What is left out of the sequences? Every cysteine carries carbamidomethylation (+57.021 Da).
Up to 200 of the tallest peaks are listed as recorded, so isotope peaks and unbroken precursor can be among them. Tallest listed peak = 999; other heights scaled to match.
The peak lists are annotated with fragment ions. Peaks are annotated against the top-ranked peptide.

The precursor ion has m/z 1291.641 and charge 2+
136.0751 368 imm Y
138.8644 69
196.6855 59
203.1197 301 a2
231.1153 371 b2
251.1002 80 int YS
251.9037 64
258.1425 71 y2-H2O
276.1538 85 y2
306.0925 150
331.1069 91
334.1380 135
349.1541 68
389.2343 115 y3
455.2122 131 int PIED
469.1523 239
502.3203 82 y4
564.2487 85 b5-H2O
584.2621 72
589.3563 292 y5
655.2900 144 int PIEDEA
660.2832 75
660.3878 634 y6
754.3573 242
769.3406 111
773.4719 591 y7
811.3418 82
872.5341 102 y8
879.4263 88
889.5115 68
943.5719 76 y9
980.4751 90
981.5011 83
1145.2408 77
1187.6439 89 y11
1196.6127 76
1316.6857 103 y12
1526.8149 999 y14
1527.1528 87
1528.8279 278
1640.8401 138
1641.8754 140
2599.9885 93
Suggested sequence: MVYSTCSLNPIEDEAVIASLLEK (confident)
Mods: only the fixed ones
Calculated monoisotopic mass: 2581.2655 Da
Matched intensity: 64%
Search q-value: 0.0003
Taxon: Homo sapiens
Neutral mass: 2581.267 Da

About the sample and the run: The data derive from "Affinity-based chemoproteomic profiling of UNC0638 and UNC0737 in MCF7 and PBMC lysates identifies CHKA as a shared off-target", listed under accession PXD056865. Sample source (organism): Homo sapiens. Conditions of this sample: strain: peripheral blood mononuclear cells; material: whole cell lysate; extract: affinity pull-down on immobilised UNC0965 (biotinylated UNC0638). Digest: trypsin. Instrument = Q Exactive. Where isotope peaks gave a fragment's charge, it was converted to its singly charged m/z.